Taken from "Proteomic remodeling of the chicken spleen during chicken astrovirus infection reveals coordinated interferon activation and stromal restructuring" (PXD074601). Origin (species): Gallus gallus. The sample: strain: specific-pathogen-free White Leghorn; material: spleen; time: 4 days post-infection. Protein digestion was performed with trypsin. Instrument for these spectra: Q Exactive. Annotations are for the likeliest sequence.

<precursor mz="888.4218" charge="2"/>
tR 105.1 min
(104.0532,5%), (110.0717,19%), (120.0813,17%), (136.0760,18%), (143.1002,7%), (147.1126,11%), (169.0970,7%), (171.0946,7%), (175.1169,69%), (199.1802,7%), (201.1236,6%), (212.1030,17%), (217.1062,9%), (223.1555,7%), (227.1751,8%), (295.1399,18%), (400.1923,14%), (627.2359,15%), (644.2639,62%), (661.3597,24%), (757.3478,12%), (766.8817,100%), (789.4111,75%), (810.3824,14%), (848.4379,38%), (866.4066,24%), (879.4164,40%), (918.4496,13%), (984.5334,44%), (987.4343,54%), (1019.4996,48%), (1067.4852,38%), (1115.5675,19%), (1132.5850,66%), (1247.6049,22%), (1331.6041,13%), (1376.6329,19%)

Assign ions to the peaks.
169.0970 int PA
175.1169 y(1)
400.1923 b(4)
627.2359 b(6)-NH3
644.2639 b(6)
757.3478 b(7)
766.8817 y(13)(2+)
789.4111 y(7)
879.4164 precursor-H2O(2+)
918.4496 y(8)
987.4343 b(9)
1019.4996 y(9)
1115.5675 y(10)-NH3
1132.5850 y(10)
1247.6049 y(11)
1376.6329 y(12)

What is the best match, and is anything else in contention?
1) AGDREDITEPAIC(mmts)ALR [0.99]